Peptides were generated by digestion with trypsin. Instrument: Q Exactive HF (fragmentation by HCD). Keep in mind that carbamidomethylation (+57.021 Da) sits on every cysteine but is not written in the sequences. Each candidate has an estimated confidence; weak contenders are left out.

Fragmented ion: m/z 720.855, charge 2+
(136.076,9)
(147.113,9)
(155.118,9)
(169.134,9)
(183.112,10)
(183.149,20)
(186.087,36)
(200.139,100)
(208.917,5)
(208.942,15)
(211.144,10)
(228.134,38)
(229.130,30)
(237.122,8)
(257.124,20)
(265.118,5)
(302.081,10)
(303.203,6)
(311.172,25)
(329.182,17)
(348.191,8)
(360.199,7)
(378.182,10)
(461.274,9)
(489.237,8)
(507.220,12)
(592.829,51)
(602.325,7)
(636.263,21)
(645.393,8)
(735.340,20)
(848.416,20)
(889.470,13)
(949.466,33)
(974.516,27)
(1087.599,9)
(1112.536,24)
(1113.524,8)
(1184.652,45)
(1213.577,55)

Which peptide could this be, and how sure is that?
{"NITYTLVEECAK": "99%"}

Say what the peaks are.
- 147.113: y1
- 378.182: y3
- 507.220: y4
- 636.263: y5
- 735.340: y6
- 848.416: y7
- 949.466: y8
- 1112.536: y9
- 1213.577: y10
- 228.134: b2
- 329.182: b3
- 311.172: b3-H2O
- 200.139: a2
- 237.122: internal TY-CO
- 265.118: internal TY
- 136.076: Y immonium
Apparently also in the isolation window: AGGAPIDDVTIQGVK (2+), giving b3 186.087, b4 257.124, y3 303.203, y6 645.393, y9 974.516, y10 1087.599, y11 1184.652